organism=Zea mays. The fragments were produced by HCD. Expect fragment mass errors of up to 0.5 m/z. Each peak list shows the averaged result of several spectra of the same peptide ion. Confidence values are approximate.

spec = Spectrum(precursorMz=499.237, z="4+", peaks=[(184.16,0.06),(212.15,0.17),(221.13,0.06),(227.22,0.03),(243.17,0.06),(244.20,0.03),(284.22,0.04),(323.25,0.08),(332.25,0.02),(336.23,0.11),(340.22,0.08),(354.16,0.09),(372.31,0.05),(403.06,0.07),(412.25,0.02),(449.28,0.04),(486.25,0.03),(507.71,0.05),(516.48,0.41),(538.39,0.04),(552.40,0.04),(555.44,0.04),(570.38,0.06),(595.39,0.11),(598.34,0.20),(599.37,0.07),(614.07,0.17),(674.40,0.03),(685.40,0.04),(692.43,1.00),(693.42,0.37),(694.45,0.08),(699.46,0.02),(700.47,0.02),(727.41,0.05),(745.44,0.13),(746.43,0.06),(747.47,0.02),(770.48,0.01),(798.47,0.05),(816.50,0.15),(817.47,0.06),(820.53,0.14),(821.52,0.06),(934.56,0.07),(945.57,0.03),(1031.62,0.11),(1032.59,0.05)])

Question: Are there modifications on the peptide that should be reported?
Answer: Yes, as follows: oxidation on M8.

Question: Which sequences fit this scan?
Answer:
1. EHSMIFAM[Oxidation]PNKPGEFSR [0.99]

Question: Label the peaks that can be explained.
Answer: 243.17 b4++; 336.23 b3-H2O; 354.16 b3; 516.48 y9++; 538.39 y4; 570.38 a5; 595.39 y5; 598.34 b5; 599.37 b5 M+1; 674.40 y6-H2O; 692.43 y6; 693.42 y6 M+1; 727.41 b6-H2O; 745.44 b6; 798.47 b7-H2O; 816.50 b7; 817.47 b7 M+1; 820.53 y7; 821.52 y7 M+1; 934.56 y8; 945.57 b8-H2O; 1031.62 y9; 1032.59 y9 M+1